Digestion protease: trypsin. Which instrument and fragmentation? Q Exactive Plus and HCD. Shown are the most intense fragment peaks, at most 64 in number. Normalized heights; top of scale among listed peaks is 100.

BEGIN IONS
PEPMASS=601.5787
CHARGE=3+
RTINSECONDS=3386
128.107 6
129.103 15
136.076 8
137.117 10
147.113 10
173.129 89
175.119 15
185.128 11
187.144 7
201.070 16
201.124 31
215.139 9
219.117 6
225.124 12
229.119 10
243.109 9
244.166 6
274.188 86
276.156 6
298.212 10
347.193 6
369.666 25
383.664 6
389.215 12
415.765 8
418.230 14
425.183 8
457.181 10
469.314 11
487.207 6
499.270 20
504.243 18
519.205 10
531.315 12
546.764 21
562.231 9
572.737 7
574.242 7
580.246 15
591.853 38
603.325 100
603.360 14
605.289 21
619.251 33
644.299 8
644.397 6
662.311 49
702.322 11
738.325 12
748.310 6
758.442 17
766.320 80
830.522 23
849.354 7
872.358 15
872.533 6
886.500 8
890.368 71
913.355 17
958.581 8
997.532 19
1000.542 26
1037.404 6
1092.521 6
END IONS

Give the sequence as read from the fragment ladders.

The precursor appears at m/z 601.5787 with charge 3+; its neutral mass is 1801.714 Da.

Starting from water plus a proton (19.018), the y series reads from the C-terminus:
y1 175.119: +156.101 = R
y2 274.188: +99.069 = V
y3 389.215: +115.027 = D
y4 504.243: +115.028 = D
y5 605.289: +101.046 = T
y6 662.311: +57.022 = G
y7 890.368: +228.057 = C(+125.05)
y8 1037.404: +147.036 = M(+15.99)
Intact peptide (MH+) less the final y ion: 765.32 = an unread stretch

b ladder, starting at 1.007 for a proton, read from the N-terminus:
b 562.231: +561.224 = an unread stretch
b 619.251: +57.020 = G
b 766.320: +147.069 = F
b 913.355: +147.035 = M(+15.99)

Reading, N- to C-terminus: <561.224>GFM[Oxidation]C[Nethylmaleimide]GTDDVR (unresolved stretches are given as masses).

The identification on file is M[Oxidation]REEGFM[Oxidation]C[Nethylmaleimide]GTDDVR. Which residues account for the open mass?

The gap of 561.224 is M[Oxidation]REE, calculated 561.222.
Total: 1801.707 Da calculated, 1801.714 Da from the precursor.

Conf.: 99%
Identified fragments: y2 at 274.188, b6 at 766.320, y7 at 890.368, y6 at 662.311, b5 at 619.251, y5 at 605.289, y4 at 504.243, b7 at 913.355, y1 at 175.119, precursor-CH4SO+++ at 580.246, y7-H2O at 872.358, y3 at 389.215, a6 at 738.325, b6-CH4SO at 702.322, b7++ at 457.181, y8++ at 519.205, b4 at 562.231, y6-H2O at 644.299, b7-CH4SO at 849.354, y8 at 1037.404, y8-CH4SO++ at 487.207, b6-H2O at 748.310, b6++ at 383.664